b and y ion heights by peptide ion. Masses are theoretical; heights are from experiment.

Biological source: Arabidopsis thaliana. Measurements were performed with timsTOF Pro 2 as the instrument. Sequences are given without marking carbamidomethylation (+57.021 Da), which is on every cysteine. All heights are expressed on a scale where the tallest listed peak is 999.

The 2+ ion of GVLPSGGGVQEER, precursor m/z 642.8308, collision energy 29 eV
454.266 = 787 b5
511.287 = 889 b6
561.263 = 999 y4
831.396 = 425 y8
918.428 = 629 y9
1015.480 = 472 y10
1128.564 = 527 y11

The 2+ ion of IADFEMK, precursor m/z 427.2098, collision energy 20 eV
278.153 = 80 y2
300.155 = 23 b3
407.196 = 11 y3
447.224 = 16 b4
554.264 = 139 y4
576.266 = 25 b5
669.291 = 681 y5
707.307 = 12 b6
740.328 = 999 y6

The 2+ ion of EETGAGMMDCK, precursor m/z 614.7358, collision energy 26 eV
307.143 = 658 y2
422.170 = 754 y3
488.199 = 323 b5
553.211 = 562 y4
676.261 = 329 b7
684.251 = 539 y5
741.273 = 999 y6
812.310 = 185 y7
869.331 = 796 y8
970.379 = 425 y9

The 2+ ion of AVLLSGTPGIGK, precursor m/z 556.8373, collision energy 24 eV
284.197 = 770 b3
374.240 = 330 y4
397.281 = 306 b4
471.293 = 999 y5
541.334 = 143 b6
629.362 = 617 y7
716.394 = 985 y8
796.456 = 287 b9
829.478 = 569 y9
909.540 = 382 b10
942.562 = 282 y10

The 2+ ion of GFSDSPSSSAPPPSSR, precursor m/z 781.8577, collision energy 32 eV
292.129 = 635 b3
349.183 = 935 y3
407.156 = 400 b4
446.236 = 557 y4
494.188 = 763 b5
543.289 = 728 y5
640.341 = 478 y6
711.378 = 999 y7
798.410 = 692 y8
885.442 = 371 y9
923.374 = 678 b10
972.474 = 414 y10
1020.427 = 621 b11
1069.527 = 342 y11
1271.586 = 557 y13
1388.596 = 485 b15

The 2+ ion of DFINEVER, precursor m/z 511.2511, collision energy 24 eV
263.103 = 396 b2
304.162 = 392 y2
376.187 = 340 b3
403.230 = 534 y3
532.273 = 999 y4
619.272 = 344 b5
646.315 = 612 y5
759.400 = 405 y6

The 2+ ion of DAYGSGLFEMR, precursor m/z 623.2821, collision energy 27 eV
306.159 = 68 y2
350.135 = 781 b3
494.188 = 999 b5
582.270 = 458 y4
695.354 = 533 y5
752.376 = 398 y6
839.408 = 518 y7
896.429 = 390 y8
1059.493 = 376 y9

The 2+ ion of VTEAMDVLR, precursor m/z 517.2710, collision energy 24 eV
532.244 = 999 b5
633.339 = 536 y5
704.376 = 894 y6
833.419 = 904 y7
934.466 = 505 y8

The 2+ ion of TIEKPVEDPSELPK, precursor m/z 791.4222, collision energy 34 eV
344.182 = 999 b3
357.250 = 631 y3
472.277 = 848 b4
670.377 = 559 y6
785.404 = 513 y7
797.440 = 381 b7
912.467 = 572 b8
1110.568 = 322 y10
1225.595 = 164 b11
1238.663 = 618 y11
1338.679 = 460 b12

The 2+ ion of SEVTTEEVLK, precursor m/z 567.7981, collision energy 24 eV
217.082 = 879 b2
417.198 = 401 b4
488.308 = 331 y4
617.350 = 520 y5
718.398 = 535 y6
819.446 = 654 y7
875.399 = 999 b8
918.514 = 746 y8

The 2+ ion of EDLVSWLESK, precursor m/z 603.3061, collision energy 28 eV
234.145 = 289 y2
245.077 = 112 b2
358.161 = 382 b3
363.187 = 312 y3
476.271 = 273 y4
662.351 = 376 y5
749.383 = 999 y6
848.451 = 267 y7
961.535 = 122 y8
1076.562 = 170 y9